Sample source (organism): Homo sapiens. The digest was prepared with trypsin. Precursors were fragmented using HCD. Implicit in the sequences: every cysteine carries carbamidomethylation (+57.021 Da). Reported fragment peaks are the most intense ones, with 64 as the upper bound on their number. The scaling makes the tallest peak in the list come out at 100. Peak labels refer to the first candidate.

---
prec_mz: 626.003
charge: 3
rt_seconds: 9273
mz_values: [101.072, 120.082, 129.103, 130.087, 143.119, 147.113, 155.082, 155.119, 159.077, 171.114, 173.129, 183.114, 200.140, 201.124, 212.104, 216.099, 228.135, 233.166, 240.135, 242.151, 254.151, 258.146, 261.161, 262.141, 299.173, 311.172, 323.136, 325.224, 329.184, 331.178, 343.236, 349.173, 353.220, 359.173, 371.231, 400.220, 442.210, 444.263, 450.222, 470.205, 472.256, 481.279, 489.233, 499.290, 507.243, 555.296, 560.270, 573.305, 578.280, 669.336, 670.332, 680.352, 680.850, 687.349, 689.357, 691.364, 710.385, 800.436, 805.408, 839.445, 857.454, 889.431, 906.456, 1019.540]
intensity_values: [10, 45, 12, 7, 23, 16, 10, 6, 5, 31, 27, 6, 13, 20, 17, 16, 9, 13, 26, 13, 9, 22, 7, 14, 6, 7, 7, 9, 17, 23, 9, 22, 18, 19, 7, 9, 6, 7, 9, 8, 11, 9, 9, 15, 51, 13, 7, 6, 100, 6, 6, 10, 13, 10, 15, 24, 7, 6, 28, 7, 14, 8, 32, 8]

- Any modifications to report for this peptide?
  Modifications to report: none.

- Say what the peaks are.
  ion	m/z
y1 +K	147.113
y2 +D	262.141
y3 +S	349.173
y4 +T	450.222
y5 +G	507.243
y6 +A	578.280
y7 +I	691.364
y8 +N	805.408
y9 +T	906.456
y10 +L	1019.540
y14 2+	689.357
b2 +VA	171.114
b3 +S	258.146
b4 +I	371.231
b5 +Q	499.290
b8 +PGG	710.385
b9 +F	857.454
y1-H2O	129.103
y1-NH3	130.087
y5-H2O	489.233
y6-H2O	560.270
y9-NH3	889.431
y14-H2O 2+	680.352
y14-NH3 2+	680.850
b3-H2O	240.135
b4-H2O	353.220
b5-H2O	481.279
b9-H2O	839.445
a2	143.119
a4	343.236
internal PG	155.082
internal AS	159.077
internal SI-CO	173.129
internal SI-H2O	183.114
internal NI-CO	200.140
internal SI	201.124
internal PGG	212.104
internal TN	216.099
internal NI	228.135
internal FL-CO	233.166
internal IQ	242.151
internal FL	261.161
internal NIA	299.173
internal SIQ-H2O	311.172
internal SIQ	329.184
internal PGGF	359.173
internal ASIQ	400.220
internal PGGFL	472.256
internal PGGFLT	573.305
immonium Q	101.072
immonium F	120.082

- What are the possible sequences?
  VASIQPGGFLTNIAGTSDK - 0.99

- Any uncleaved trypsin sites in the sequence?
  Zero missed sites.

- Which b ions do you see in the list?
  b2, b3, b4, b5, b8 and b9.

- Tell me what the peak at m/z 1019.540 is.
  m/z 1019.540 corresponds to y10, i.e. the last 10 residues (LTNIAGTSDK), charge 1+.

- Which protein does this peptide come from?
  17-beta-hydroxysteroid dehydrogenase type 2 (HSD17B2, P37059), residues 257 to 275.